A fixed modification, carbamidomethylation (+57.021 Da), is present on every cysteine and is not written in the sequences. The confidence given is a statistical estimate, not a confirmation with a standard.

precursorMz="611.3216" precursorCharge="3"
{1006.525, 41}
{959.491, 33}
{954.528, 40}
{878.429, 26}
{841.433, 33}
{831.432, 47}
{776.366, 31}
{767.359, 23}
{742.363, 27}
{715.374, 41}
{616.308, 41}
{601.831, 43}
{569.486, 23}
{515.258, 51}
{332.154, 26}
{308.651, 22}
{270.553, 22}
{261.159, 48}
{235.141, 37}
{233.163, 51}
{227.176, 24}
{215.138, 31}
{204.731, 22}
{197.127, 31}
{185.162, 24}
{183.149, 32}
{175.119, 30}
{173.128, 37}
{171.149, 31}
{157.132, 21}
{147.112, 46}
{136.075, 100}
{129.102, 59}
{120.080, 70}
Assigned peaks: 175.119 y1; 515.258 y5; 616.308 y6; 308.651 y6^2; 715.374 y7; 878.429 y8; 742.363 b7; 841.433 b8; 954.528 b9; 136.075 imm Y
Likeliest peptide: KVDVQGDVLYVTPDAGR (90%)
Mods: none; Calculated monoisotopic mass: 1830.9476 Da; Matched intensity: 33%; Backbone bonds with an ion: 7 of 16; Neutral mass: 1830.943 Da

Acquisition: Protein cleavage by trypsin. The spectra come from Orbitrap Exploris 480, and fragmentation was by HCD.